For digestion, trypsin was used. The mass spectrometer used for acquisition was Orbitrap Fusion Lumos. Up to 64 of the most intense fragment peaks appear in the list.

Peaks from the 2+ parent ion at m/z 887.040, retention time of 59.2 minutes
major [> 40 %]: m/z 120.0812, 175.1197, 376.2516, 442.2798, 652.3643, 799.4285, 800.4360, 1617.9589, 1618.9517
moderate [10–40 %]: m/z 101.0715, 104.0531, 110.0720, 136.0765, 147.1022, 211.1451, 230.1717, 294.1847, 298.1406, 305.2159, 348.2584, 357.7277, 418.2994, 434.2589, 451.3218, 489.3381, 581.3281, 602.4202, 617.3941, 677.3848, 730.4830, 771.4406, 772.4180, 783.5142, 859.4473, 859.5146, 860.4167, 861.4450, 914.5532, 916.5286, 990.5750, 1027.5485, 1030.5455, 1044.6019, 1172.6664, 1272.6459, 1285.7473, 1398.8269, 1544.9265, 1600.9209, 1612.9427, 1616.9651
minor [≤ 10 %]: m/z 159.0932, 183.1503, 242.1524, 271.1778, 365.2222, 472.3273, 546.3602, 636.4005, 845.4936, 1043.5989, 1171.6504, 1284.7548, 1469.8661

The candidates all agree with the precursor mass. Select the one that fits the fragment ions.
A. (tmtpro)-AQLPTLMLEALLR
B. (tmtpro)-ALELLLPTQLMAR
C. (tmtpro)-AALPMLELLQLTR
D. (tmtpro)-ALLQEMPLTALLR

(tmtpro)-ALLQEMPLTALLR, choice D.

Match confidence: 0.99
Ion assignments: 175.1197 y1, 472.3273 y4, 783.5142 y7, 914.5532 y8, 1043.5989 y9, 1171.6504 y10, 1284.7548 y11, 376.2516 b1, 489.3381 b2, 602.4202 b3, 730.4830 b4, 859.5146 b5, 990.5750 b6, 271.1778 y2-NH3, 348.2584 a1, 101.0715 Imm-Q, 104.0531 Imm-M, 305.2159 cleaved tag